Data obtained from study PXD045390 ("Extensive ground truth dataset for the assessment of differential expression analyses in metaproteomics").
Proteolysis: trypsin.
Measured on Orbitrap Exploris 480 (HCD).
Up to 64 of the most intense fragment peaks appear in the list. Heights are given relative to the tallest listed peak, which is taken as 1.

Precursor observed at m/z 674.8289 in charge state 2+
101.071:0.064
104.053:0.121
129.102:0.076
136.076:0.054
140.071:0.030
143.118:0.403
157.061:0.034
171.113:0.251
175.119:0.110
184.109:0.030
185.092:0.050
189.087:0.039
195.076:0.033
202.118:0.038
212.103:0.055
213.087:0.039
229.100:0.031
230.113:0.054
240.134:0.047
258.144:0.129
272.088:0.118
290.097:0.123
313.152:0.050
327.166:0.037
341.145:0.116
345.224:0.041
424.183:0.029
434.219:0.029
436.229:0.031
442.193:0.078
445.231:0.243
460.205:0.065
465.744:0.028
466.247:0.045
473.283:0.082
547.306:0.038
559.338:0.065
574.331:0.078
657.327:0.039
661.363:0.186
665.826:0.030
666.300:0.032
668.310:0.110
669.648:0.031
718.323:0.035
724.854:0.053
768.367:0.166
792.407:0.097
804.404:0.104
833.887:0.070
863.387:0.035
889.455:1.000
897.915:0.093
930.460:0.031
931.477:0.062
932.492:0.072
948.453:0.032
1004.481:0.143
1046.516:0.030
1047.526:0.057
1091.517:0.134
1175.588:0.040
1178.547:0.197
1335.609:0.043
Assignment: GISSDPMSTGAAVR (99%)
Modifications: none; Error: -1.5 ppm; Share of listed intensity explained: 66%; Backbone bonds with an ion: 10 of 13; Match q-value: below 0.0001
Matched peaks:
101.071:0.064 [none]
104.053:0.121 [imm M]
129.102:0.076 [none]
136.076:0.054 [none]
140.071:0.030 [none]
143.118:0.403 [a(2)]
157.061:0.034 [none]
171.113:0.251 [b(2)]
175.119:0.110 [y(1)]
184.109:0.030 [none]
185.092:0.050 [int. DP-CO]
189.087:0.039 [int. ST]
195.076:0.033 [none]
202.118:0.038 [none]
212.103:0.055 [none]
213.087:0.039 [int. DP]
229.100:0.031 [int. PM]
230.113:0.054 [none]
240.134:0.047 [b(3)-H2O]
258.144:0.129 [b(3)]
272.088:0.118 [int. SSD-H2O]
290.097:0.123 [int. SSD]
313.152:0.050 [none]
327.166:0.037 [b(4)-H2O]
341.145:0.116 [none]
345.224:0.041 [y(3)]
424.183:0.029 [none]
434.219:0.029 [none]
436.229:0.031 [y(9)-H2O++]
442.193:0.078 [b(5)-H2O]
445.231:0.243 [y(9)++]
460.205:0.065 [b(5)]
465.744:0.028 [none]
466.247:0.045 [none]
473.283:0.082 [y(5)]
547.306:0.038 [none]
559.338:0.065 [none]
574.331:0.078 [y(6)]
657.327:0.039 [none]
661.363:0.186 [y(7)]
665.826:0.030 [precursor-H2O++]
666.300:0.032 [none]
668.310:0.110 [none]
669.648:0.031 [none]
718.323:0.035 [none]
724.854:0.053 [none]
768.367:0.166 [none]
792.407:0.097 [y(8)]
804.404:0.104 [none]
833.887:0.070 [none]
863.387:0.035 [none]
889.455:1.000 [y(9)]
897.915:0.093 [none]
930.460:0.031 [none]
931.477:0.062 [none]
932.492:0.072 [none]
948.453:0.032 [none]
1004.481:0.143 [y(10)]
1046.516:0.030 [none]
1047.526:0.057 [none]
1091.517:0.134 [y(11)]
1175.588:0.040 [none]
1178.547:0.197 [y(12)]
1335.609:0.043 [none]
Probably co-isolated: QTGAMSIC(+57.02)QDKEGALVC(+57.02)R/3 at m/z 675.32, with 230.113 [b(2)] | 434.219 [y(3)] | 547.306 [y(4)] | 804.404 [y(7)] | 932.492 [y(8)] | 1047.526 [y(9)] | 1175.588 [y(10)] | 1335.609 [y(11)]